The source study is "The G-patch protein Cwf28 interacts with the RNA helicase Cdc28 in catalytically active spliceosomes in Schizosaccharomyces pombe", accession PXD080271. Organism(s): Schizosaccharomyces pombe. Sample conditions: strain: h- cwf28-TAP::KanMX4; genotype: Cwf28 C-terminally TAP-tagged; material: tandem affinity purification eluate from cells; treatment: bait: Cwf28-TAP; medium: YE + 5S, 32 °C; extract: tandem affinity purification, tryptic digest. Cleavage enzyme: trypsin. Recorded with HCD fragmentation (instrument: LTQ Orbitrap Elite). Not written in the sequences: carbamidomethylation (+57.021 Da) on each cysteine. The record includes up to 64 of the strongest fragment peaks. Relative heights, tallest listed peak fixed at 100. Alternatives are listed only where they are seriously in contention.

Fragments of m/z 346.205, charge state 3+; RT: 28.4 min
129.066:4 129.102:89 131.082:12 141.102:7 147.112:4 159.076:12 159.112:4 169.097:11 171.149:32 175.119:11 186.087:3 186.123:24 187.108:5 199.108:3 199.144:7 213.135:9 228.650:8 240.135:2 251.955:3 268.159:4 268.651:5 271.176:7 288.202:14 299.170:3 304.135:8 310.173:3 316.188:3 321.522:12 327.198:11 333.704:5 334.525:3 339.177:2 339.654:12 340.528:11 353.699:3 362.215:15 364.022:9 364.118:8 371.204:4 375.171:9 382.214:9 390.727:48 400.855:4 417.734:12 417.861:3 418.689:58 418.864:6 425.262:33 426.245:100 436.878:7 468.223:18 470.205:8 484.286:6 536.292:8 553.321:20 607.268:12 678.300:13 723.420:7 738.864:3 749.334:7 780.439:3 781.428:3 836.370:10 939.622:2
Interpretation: GKAGGLQHLR
Confidence: almost certain
Explained intensity: 49%
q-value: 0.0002
Observed mass: 1035.593 Da
Ions assigned: y(1) 175.119, y(2) 288.202, y(3) 425.262, y(3)++ 213.135, y(4) 553.321, y(5)++ 333.704, y(6) 723.420, y(6)++ 362.215, y(7) 780.439, y(7)++ 390.727, y(8)++ 426.245, y(9)+++ 327.198, b(2) 186.123, b(5) 371.204, b(6) 484.286, y(2)-NH3 271.176, y(4)-NH3 536.292, y(4)-NH3++ 268.651, y(6)-NH3++ 353.699, y(7)-NH3++ 382.214, y(8)-NH3++ 417.734, b(2)-NH3 169.097, b(3)-NH3 240.135, prec-NH3+++ 340.528, int. AG 129.066, int. AGG 186.087, int. GLQ 299.170